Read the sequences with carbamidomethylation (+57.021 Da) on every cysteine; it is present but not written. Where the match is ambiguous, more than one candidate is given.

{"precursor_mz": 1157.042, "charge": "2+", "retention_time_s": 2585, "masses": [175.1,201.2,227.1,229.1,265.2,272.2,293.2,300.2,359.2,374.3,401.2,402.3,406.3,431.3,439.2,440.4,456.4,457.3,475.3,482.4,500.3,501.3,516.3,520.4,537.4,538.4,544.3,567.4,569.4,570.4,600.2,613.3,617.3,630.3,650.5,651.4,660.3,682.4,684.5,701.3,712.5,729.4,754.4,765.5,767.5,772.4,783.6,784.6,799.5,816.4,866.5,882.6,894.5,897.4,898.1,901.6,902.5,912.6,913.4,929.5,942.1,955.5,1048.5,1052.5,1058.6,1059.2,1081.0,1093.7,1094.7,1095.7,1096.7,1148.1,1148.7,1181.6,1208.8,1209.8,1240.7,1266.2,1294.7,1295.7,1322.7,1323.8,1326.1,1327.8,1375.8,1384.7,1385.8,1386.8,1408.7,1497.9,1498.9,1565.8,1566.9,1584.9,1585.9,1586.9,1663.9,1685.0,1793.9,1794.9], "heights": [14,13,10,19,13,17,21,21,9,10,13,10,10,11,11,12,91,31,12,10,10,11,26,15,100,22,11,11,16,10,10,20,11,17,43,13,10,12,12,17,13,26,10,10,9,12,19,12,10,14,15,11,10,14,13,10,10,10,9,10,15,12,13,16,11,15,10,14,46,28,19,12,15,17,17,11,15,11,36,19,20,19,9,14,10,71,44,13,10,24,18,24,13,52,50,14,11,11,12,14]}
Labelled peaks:
265.2 → a2
293.2 → b2
374.3 → y3
406.3 → b3
475.3 → y4
520.4 → b4
600.2 → b5-NH3
617.3 → b5
783.6 → y14++
897.4 → y16++
1052.5 → y9
1148.1 → precursor-H2O++
1181.6 → y10
1294.7 → y11
1295.7 → y11 M+1
1565.8 → y14
1566.9 → y14 M+1
1793.9 → y16
1794.9 → y16 M+1
ID: YEINPMGTILESDDMETINK
Assignment confidence: 90%
Modified residues: none | Monoisotopic mass: 2312.0552 Da | Bonds covered: 10 of 19 | Residues the ladder does not order: Y1-E2, G7-I9, S12-E16, I18-K20

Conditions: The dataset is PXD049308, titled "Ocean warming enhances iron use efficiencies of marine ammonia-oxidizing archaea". The sample comes from Nitrosopumilus maritimus SCM1. The study asks how growth temperature and iron availability interact to shape iron requirements and iron use efficiency in the marine ammonia-oxidizing archaeon Nitrosopumilus maritimus SCM1. Cultures were grown at 23, 27 and 32 °C under low-iron (250 nM) and high-iron (1.25 µM) conditions, and whole-cell proteomes were compared. Experimental condition: strain: SCM1; material: whole cells; medium: trace metal clean medium with 1 mM ammonia. Digested with trypsin. Measurements were performed with Orbitrap Fusion as the instrument. Fragment masses are of low resolution, good to about 0.5 m/z.